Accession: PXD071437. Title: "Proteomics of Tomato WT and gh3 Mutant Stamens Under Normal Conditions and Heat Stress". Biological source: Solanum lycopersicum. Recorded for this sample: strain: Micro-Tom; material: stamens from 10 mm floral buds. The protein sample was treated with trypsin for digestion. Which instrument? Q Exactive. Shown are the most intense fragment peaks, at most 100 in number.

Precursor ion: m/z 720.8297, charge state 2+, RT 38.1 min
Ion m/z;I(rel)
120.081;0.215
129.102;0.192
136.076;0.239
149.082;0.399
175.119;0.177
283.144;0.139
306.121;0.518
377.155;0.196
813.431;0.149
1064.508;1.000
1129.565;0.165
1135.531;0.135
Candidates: {"SSMASEKETLDDK": "high"}
Modifications: none
Chemical formula: C57H97N15O26S
Theoretical neutral mass: 1439.6450 Da
Precursor error: -0.1 ppm
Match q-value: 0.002
From protein: DEK-C domain-containing protein (A0A3Q7FNE0)
Protein positions: 4-16
Cleavage: one end was not made by the enzyme
Order not shown by the fragments: S1-M3, S5-L10, D11-K13
Assignments: 129.10 [y1-H2O], 377.16 [b4], 1064.51 [b10], 1135.53 [y10]